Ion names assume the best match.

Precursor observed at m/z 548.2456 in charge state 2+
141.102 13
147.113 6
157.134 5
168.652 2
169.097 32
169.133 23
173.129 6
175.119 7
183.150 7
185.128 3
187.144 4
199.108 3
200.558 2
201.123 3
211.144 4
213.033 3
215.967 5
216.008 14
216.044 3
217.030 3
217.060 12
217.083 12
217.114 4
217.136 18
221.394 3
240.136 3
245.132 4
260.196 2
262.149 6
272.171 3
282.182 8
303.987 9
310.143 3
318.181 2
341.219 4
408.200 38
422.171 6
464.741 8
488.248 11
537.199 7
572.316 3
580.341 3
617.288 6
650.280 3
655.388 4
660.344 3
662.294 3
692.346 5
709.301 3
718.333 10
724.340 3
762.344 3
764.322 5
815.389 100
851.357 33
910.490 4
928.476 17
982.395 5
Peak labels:
147.113: y1
217.136: a2
245.132: b2
422.171: y3
537.199: y4
650.280: y5
764.322: y6
851.357: y7
982.395: y8
Putative peptide: LMSNLDC[+57.0215]N[+0.9840]K
Certainty: 99%
Also possible: none found
PTMs: carbamidomethylation on C7 and deamidation on N8; Molecular formula: C43H74N12O17S2; Bonds covered: 7 of 8; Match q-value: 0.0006; From protein: Protein S100-A4 (S100A4, P35466); Species: Bos taurus; Residues the ladder does not order: C7-N8

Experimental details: Sample from Bos taurus. Recorded for this sample: material: hypothalamic arcuate nucleus. The proteins were cleaved with trypsin. Fragmentation was carried out by HCD, with Q Exactive HF as the instrument.